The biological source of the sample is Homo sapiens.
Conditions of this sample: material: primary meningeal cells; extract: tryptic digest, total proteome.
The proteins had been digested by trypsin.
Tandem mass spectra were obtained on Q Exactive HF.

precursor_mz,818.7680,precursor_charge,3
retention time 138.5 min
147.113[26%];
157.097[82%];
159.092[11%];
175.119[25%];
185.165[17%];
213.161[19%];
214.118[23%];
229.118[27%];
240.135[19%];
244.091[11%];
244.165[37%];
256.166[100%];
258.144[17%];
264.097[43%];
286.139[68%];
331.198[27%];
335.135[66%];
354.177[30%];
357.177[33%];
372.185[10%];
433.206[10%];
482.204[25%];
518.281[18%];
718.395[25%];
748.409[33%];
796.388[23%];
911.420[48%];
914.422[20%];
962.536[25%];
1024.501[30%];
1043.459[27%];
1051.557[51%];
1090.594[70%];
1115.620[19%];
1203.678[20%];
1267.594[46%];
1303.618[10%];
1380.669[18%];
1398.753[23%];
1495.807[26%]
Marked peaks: y1 +K (147.113), y4 +LEE (518.281), y6 +SI (718.395), y10 (1115.620), y12 +PW (1398.753), y13 +P (1495.807), y13(2+) (748.409), b4 (372.185), y2-18 (258.144), b4-18 (354.177), W immonium (159.092)
Peptide call: AVNSVASTTGAPPWANLVSILEEK
Match probability: 90%
Elemental formula: C109H176N28O36
Calculated mass: 2453.2802 Da
Precursor error: +0.8 ppm
Matched intensity: 19%
Bonds covered: 7 of 23
Protein's organism: Homo sapiens
Precursor neutral mass: 2453.282 Da
Order not fixed by the main ion series: A1-S4, V5-A11, P13-W14, A15-V18, S19-I20, L21-E23